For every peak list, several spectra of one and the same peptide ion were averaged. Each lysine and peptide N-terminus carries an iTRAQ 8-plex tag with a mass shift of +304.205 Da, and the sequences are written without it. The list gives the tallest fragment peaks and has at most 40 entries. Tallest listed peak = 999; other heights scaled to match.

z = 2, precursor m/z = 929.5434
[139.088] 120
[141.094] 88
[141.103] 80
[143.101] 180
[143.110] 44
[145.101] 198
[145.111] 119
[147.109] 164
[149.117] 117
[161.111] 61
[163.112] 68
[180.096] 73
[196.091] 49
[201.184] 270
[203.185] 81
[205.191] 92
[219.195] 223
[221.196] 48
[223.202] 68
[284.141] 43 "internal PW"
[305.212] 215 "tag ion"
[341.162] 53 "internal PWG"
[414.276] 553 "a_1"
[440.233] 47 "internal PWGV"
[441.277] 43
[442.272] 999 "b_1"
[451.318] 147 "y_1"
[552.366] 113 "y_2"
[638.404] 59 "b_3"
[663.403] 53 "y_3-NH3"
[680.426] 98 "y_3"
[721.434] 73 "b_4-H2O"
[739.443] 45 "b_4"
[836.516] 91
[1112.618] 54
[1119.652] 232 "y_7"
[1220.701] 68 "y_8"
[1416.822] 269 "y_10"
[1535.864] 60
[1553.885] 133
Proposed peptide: HPVTPWGVQTK
Certainty: firm, 99%
Monoisotopic mass: 1857.0722 Da | Share of listed intensity explained: 55% | Bond coverage: 6 of 10 | Taxon: Escherichia coli

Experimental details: The sample comes from Escherichia coli. Which fragmentation method? HCD.